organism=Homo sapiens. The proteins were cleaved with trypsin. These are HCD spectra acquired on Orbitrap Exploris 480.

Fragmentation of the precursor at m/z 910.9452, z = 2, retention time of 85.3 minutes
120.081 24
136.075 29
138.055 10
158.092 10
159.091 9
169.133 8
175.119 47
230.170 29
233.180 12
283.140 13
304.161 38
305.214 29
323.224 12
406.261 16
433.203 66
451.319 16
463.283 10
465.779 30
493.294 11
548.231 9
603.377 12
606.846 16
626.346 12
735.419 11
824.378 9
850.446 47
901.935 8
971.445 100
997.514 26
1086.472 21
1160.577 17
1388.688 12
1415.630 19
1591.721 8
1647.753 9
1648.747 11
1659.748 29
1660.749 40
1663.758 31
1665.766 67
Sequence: (tmtpro)-TSLEDFYLDEER (prob. 99%)
Mods: a TMTpro tag on the N-terminus
Molecular formula: C74[13C]7H122N16[15N]2O29
Calculated mass: 1819.8801 Da
Precursor mass error: -2.3 ppm
Intensity explained: 59%
Observed mass: 1819.876 Da
Stretches of unproven order: L3-E4
Ions assigned:
mz,ion
120.08,Imm-F
136.08,Imm-Y
158.09,y1-NH3
175.12,y1
304.16,y2
305.21,intact tag
406.26,b1
433.20,y3
493.29,b2
548.23,y4
735.42,b4
824.38,y6
850.45,b5
901.94,p-H2O²⁺
971.45,y7
997.51,b6
1086.47,y8
1160.58,b7
1388.69,b9
1415.63,y11